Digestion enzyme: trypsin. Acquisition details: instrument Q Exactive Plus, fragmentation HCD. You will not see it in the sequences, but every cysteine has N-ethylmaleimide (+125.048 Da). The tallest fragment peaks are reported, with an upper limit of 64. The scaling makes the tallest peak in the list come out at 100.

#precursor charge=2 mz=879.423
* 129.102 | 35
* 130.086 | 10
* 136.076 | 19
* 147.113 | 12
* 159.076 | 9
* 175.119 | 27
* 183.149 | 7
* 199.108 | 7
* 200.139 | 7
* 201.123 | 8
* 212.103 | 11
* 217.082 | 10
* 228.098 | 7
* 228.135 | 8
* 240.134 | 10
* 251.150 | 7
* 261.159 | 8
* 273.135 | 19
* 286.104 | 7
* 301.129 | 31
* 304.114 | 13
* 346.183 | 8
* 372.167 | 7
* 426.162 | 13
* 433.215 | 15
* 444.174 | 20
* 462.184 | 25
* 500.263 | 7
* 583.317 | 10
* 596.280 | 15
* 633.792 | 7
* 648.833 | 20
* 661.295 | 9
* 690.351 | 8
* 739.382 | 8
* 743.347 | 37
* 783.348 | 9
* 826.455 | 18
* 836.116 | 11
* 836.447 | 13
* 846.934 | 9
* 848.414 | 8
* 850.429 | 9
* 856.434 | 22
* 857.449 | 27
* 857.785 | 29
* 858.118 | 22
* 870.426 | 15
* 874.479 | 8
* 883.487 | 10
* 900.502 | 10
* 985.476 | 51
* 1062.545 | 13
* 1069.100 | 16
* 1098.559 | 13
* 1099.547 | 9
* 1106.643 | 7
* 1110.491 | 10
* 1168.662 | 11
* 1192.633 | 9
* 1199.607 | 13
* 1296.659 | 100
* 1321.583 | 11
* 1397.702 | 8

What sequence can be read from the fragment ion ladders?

Precursor m/z 879.423 at 2+ works out to 1756.831 Da neutral mass.

y series read C-terminus first; origin at water plus a proton (19.018):
y1 175.119: +156.101 = R
y3 346.183: +171.064 = a mass that would fit G + N
y4 433.215: +87.032 = S
y5 596.280: +163.065 = Y
y6 743.347: +147.067 = F
y7 856.434: +113.087 = L/I
y8 985.476: +129.042 = E
y9 1098.559: +113.083 = L/I
y10 1199.607: +101.048 = T
y11 1296.659: +97.052 = P
y12 1397.702: +101.043 = T
The gap from the last y ion to the whole peptide (MH+) is 360.14, which corresponds to an unassigned stretch

b series, read from the N-terminus, starting from a proton (1.007):
b2 159.076: +158.069 = a mass that would fit A + S, or G + T
b(n) 462.184: +303.108 = an unassigned stretch

From b 159.076, y 1397.702 and the neutral mass: 202.07 = a mass that would fit A + M, or D + S

From these steps alone: {158.069}{202.07}TPTLELFYS{171.064}R. L stands for leucine or isoleucine, which have the same mass.

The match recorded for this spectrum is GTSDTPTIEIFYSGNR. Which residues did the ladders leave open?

Gap 158.069 -> GT (158.069)
Gap 202.07 -> SD (202.059)
Gap 171.064 -> GN (171.064)
Total: 1756.827 Da calculated, 1756.831 Da from the precursor.

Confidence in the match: 99%
Assignments:
* 136.076 = imm Y
* 159.076 = b(2)
* 175.119 = y(1)
* 199.108 = TP internal
* 217.082 = DT internal
* 228.098 = b(3)-H2O
* 261.159 = IF internal
* 286.104 = TSD-H2O internal
* 304.114 = TSD internal
* 346.183 = y(3)
* 433.215 = y(4)
* 444.174 = b(5)-H2O
* 462.184 = b(5)
* 596.280 = y(5)
* 648.833 = y(11)²⁺
* 690.351 = y(12)-H2O²⁺
* 743.347 = y(6)
* 856.434 = y(7)
* 985.476 = y(8)
* 1098.559 = y(9)
* 1199.607 = y(10)
* 1296.659 = y(11)
* 1397.702 = y(12)